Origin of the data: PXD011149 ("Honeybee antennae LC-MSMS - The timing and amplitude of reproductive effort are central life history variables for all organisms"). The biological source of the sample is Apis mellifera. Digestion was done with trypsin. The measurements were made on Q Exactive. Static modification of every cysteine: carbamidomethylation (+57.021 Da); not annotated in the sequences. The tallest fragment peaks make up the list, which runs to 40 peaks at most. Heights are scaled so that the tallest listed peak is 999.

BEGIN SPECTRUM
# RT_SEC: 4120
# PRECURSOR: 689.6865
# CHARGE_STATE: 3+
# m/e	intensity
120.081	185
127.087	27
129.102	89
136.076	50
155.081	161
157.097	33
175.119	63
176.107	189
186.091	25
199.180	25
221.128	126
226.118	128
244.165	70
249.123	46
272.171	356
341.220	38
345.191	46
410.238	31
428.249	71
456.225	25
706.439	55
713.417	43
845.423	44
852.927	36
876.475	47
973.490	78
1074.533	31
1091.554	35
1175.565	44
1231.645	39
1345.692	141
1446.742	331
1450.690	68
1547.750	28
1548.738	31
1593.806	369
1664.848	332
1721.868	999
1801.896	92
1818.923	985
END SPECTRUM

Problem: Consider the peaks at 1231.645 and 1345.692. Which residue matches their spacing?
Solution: The match is asparagine (N): gap 114.047, residue mass 114.043.

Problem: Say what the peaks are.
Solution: y1 175.12 | y2 272.17 | y10 1231.65 | y11 1345.69 | y12 1446.74 | y13 1593.81 | y14 1664.85 | y15 1721.87 | y16 1818.92 | b2 249.12 | y7-NH3 845.42 | y8-NH3 973.49 | y15-NH3 2+ 852.93 | y16-NH3 1801.90 | b5-H2O 456.23 | a2 221.13 | PG-CO internal 127.09 | PG internal 155.08 | PGA internal 226.12 | imm. F 120.08

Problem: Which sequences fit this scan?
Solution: FTPGAFTNQIQSAFREPR (prob. 99%)